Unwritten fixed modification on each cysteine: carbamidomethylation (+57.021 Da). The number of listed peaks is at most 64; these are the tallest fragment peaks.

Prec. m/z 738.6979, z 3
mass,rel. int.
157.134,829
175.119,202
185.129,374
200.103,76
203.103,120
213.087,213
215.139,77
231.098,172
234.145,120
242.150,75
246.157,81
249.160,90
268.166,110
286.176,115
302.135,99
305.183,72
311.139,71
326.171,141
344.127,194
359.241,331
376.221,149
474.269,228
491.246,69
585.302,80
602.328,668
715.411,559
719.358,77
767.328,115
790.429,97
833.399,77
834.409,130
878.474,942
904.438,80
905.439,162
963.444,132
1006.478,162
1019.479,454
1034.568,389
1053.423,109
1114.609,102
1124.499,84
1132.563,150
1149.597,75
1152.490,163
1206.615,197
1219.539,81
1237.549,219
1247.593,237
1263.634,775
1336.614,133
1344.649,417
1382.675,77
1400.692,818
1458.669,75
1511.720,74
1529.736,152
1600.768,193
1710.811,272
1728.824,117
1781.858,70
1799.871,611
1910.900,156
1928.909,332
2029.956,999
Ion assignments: [(2029.956, "y19"), (878.474, "y7"), (157.134, "a2"), (1400.692, "y13"), (1263.634, "y12"), (602.328, "y5"), (1799.871, "y17"), (715.411, "y6"), (1034.568, "y9"), (185.129, "b2"), (1928.909, "y18"), (359.241, "y3"), (1710.811, "y16-H2O"), (474.269, "y4"), (1237.549, "b13"), (213.087, "TE-H2O internal"), (175.119, "y1"), (1206.615, "y11"), (1600.768, "y15"), (231.098, "TE internal"), (1006.478, "y19-H2O++"), (1910.900, "y18-H2O"), (1529.736, "y14"), (1132.563, "y10-NH3"), (376.221, "VYL internal"), (1336.614, "b14"), (203.103, "TE-CO internal"), (1728.824, "y16"), (286.176, "b3"), (268.166, "b3-H2O"), (302.135, "TEA internal"), (1219.539, "b13-H2O"), (246.157, "y2"), (585.302, "y5-NH3"), (215.139, "LT internal"), (1382.675, "y13-H2O"), (200.103, "AQ internal"), (1149.597, "y10"), (242.150, "LQ internal"), (1511.720, "y14-H2O"), (1781.858, "y17-H2O")]
Best candidate: ALTEAQAEHGGDGVYLQDIAR
Match probability: 0.99
Modified residues: none; Precursor error: +0.3 ppm; Backbone bonds with an ion: 19 of 20; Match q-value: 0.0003; Neutral mass: 2213.072 Da; Order not fixed by the main ion series: A1-L2

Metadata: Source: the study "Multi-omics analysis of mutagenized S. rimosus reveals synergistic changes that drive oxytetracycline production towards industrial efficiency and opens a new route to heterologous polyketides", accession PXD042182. The sample analysed here came from Streptomyces rimosus subsp. rimosus. The sample: material: cells. Proteins were subjected to digestion with trypsin. MS/MS acquired on Q Exactive HF. Charge deconvolution was applied to those fragments whose charge was readable.